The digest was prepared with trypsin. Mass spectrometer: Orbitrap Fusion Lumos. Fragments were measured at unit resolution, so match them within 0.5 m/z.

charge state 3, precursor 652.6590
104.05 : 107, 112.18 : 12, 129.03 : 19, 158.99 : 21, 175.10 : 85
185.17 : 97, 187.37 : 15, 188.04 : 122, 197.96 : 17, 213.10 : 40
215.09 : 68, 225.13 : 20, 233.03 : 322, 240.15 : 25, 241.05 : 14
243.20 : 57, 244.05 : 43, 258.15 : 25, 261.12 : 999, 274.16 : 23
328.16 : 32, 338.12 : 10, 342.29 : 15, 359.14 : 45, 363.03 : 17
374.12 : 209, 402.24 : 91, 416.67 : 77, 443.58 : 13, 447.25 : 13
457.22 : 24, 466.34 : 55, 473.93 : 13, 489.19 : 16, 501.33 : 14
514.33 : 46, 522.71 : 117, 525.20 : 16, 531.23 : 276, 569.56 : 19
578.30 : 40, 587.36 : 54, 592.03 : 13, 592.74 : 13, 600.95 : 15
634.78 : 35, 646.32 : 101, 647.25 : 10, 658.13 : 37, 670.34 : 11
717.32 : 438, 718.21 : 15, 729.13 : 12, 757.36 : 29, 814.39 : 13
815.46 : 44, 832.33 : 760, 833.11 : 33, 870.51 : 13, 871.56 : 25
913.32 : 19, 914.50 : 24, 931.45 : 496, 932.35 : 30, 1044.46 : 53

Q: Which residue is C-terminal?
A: R, that is, arginine.

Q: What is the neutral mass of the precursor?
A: 1954.955 Da, i.e. (m/z − 1.00728) × 3.

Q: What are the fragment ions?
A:
175.10  y1
374.12  y3
261.12  y4^2
578.30  y5
359.14  b3
258.15  b4^2
757.36  b7-17
514.33  b10-18^2

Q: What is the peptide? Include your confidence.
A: KDDRTGTGTLSVFGM[Oxidation]QAR (confidence 99%)

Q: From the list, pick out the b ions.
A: b3 and b4.

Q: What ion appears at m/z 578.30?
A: The peak at m/z 578.30 is the ion y5, which here means the last 5 residues (GMQAR), charge 1+.

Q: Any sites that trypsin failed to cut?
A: 2, located after K1 and R4.